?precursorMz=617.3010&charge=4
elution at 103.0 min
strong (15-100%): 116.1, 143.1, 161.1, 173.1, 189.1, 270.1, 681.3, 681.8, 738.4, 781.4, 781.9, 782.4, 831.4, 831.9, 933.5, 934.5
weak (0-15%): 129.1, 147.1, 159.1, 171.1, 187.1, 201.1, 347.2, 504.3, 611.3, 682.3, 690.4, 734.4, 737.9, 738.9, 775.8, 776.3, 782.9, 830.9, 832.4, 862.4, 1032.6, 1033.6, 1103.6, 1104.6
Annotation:
| m/z | ion |
|---|---|
| 147.1 | y1 |
| 504.3 | y4 |
| 734.4 | y6 |
| 681.8 | y11^2 |
| 116.1 | b1 |
| 776.3 | b6 |
| 1104.6 | b10 |
| 1032.6 | b18^2 |
| 129.1 | y1-H2O |
| 159.1 | imm(W) |
Likeliest peptide: [+27.9949]-SQQFEQAADAELSWITETQKK
Conf.: outside chance, 30%
Other possibilities: S[+27.9949]QQFEQAADAELSWITETQKK (outside chance, 5%)
Measured neutral mass: 2465.175 Da

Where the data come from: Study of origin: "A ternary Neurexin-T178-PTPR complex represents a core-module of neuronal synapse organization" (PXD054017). The study covers Mus musculus and Rattus norvegicus. Proteolysis: trypsin. Which fragmentation method? HCD. Fragment tolerance: 0.5 m/z.